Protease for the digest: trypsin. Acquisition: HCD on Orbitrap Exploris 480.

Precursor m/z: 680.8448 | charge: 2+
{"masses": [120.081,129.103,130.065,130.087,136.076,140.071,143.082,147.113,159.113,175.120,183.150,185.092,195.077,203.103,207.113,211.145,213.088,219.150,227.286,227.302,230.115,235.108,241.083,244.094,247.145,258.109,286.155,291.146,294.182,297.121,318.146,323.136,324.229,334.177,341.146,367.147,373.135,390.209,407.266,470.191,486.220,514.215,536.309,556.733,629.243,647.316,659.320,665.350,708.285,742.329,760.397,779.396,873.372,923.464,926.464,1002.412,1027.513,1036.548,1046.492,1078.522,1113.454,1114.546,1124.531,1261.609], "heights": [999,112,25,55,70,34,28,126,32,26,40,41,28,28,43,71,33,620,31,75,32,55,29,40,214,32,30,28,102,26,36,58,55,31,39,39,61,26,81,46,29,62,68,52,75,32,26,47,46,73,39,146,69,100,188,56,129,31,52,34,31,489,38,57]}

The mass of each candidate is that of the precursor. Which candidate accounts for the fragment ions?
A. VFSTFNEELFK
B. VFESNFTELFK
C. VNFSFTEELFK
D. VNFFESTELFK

The peptide is VFSTFNEELFK (A). b and y ions matched in the spectrum: 12 for A, 7 for B, 6 for C and 5 for D.

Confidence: 0.99
Peak identities: 147.113 [y1 +K], 294.182 [y2 +F], 407.266 [y3 +L], 536.309 [y4 +E], 665.350 [y5 +E], 779.396 [y6 +N], 926.464 [y7 +F], 1027.513 [y8 +T], 1114.546 [y9 +S], 1261.609 [y10 +F], 247.145 [b2 +VF], 334.177 [b3 +S], 129.103 [y1-H2O], 130.087 [y1-NH3], 219.150 [a2], 207.113 [int(FS-CO)], 235.108 [int(FS)], 244.094 [int(NE)], 373.135 [int(NEE)], 486.220 [int(NEEL)], 120.081 [Imm-F]